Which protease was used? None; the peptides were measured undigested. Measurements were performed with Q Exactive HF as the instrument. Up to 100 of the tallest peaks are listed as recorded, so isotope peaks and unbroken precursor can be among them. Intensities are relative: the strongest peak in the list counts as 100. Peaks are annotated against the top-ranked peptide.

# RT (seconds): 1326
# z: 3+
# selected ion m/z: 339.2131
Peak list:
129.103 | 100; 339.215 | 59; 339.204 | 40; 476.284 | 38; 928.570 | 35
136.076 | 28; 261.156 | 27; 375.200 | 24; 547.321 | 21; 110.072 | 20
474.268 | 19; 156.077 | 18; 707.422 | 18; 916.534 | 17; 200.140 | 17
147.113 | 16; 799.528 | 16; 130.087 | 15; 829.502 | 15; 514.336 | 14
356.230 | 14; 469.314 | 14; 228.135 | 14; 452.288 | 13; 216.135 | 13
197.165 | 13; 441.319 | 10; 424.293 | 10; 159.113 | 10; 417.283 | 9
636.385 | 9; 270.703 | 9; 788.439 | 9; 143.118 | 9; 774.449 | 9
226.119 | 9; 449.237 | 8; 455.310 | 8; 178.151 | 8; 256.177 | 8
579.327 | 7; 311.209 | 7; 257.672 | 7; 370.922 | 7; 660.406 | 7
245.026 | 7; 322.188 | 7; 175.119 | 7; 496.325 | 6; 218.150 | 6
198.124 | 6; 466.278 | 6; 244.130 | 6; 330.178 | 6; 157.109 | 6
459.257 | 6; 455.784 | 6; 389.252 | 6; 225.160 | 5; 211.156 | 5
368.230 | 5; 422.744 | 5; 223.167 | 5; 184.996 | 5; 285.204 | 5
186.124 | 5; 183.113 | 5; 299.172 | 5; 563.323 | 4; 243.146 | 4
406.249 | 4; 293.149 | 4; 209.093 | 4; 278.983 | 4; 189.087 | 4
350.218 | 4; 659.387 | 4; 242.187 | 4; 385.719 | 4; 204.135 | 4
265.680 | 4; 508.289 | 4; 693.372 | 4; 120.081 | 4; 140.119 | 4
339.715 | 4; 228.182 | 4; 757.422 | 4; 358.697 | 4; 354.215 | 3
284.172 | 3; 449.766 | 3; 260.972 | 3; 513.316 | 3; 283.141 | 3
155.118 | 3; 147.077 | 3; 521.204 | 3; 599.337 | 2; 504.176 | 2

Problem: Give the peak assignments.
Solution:
- y1, 147.113
- y2, 261.156
- y3, 389.252
- y4, 476.284
- y5, 547.321
- y6, 660.406
- y7, 774.449
- b2, 242.187
- b3, 356.230
- b4, 469.314
- y1-H2O, 129.103
- y1-NH3, 130.087
- y2-H2O, 243.146
- y2-NH3, 244.130
- y4-NH3, 459.257
- y7-NH3, 757.422
- b2-NH3, 225.160
- b4-NH3, 452.288
- a4, 441.319
- parent 3+, 339.215
- int. NLA, 299.172
- int. SKN, 330.178

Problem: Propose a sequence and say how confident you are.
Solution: KINLASKNK
How sure: 99%